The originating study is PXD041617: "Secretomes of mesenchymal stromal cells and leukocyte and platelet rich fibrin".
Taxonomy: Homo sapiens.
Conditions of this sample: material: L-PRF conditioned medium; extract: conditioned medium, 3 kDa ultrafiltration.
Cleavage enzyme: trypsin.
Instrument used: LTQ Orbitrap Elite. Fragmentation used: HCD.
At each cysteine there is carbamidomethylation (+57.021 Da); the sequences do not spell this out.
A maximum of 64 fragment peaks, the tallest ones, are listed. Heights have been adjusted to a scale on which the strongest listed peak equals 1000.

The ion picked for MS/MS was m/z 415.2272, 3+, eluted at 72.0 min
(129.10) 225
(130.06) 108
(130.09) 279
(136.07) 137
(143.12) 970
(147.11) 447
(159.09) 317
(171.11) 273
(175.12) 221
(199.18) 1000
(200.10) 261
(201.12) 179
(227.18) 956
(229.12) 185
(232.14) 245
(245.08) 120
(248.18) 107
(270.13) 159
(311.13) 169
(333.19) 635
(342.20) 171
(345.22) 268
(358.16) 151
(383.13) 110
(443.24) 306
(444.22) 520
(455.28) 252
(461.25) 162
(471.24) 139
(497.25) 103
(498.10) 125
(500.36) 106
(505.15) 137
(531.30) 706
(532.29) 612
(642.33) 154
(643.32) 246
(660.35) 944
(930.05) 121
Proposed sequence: ILLDEQAQWK 0.99
Formula: C57H90N14O17 | Precursor mass error: -0.9 ppm | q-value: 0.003 | Organism: Homo sapiens | Observed mass: 1242.660 Da
Assignments:
- y1, 147.11
- y2, 333.19
- y3, 461.25
- y4, 532.29
- y5, 660.35
- b2, 227.18
- b4, 455.28
- y1-H2O, 129.10
- y1-NH3, 130.09
- y3-H2O, 443.24
- y3-NH3, 444.22
- y5-NH3, 643.32
- a2, 199.18
- QA internal, 200.10
- LD-CO internal, 201.12
- LD internal, 229.12
- DE internal, 245.08
- LLD internal, 342.20
- LDE internal, 358.16
- imm(W), 159.09